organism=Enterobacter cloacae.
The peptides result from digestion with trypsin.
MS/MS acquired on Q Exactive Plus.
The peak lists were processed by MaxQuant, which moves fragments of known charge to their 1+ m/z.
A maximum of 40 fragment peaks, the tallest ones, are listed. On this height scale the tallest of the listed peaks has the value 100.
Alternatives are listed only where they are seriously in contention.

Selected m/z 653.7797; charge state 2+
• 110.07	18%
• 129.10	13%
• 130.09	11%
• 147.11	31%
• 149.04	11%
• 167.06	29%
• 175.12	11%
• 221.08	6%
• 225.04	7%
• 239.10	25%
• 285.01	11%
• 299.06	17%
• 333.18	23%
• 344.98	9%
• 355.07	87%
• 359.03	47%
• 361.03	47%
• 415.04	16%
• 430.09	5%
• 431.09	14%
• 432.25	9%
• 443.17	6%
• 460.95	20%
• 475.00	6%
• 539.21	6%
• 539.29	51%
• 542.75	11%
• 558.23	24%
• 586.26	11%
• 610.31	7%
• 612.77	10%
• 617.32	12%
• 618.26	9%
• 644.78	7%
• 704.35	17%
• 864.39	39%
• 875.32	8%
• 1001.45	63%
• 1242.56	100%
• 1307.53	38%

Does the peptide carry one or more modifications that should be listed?
Yes. What should be reported: oxidation on M3 and carbamidomethylation on C5.

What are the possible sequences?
{"ASM(ox)HC(cam)SANVGEK": "high, 99%"}

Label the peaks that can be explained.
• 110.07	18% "H immonium"
• 129.10	13% "y1-H2O"
• 130.09	11% "y1-NH3"
• 147.11	31% "y1"
• 149.04	11% "unknown"
• 167.06	29% "unknown"
• 175.12	11% "unknown"
• 221.08	6% "unknown"
• 225.04	7% "unknown"
• 239.10	25% "unknown"
• 285.01	11% "unknown"
• 299.06	17% "unknown"
• 333.18	23% "y3"
• 344.98	9% "unknown"
• 355.07	87% "unknown"
• 359.03	47% "unknown"
• 361.03	47% "unknown"
• 415.04	16% "unknown"
• 430.09	5% "unknown"
• 431.09	14% "unknown"
• 432.25	9% "y4"
• 443.17	6% "b4"
• 460.95	20% "unknown"
• 475.00	6% "unknown"
• 539.21	6% "unknown"
• 539.29	51% "unknown"
• 542.75	11% "unknown"
• 558.23	24% "unknown"
• 586.26	11% "y11-CH4SO++"
• 610.31	7% "unknown"
• 612.77	10% "unknown"
• 617.32	12% "y6"
• 618.26	9% "y11++"
• 644.78	7% "precursor-H2O++"
• 704.35	17% "y7"
• 864.39	39% "y8"
• 875.32	8% "b8"
• 1001.45	63% "y9"
• 1242.56	100% "unknown"
• 1307.53	38% "unknown"

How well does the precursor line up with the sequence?
m/z calculated: 653.7794. Resulting error: +0.5 ppm.

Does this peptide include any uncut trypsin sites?
None present.

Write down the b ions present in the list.
b4 and b8.

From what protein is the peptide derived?
Phosphoenolpyruvate carboxykinase (ATP) (pckA, A0A411IME6), residues 228 to 239; number of other genes with the same peptide: 1.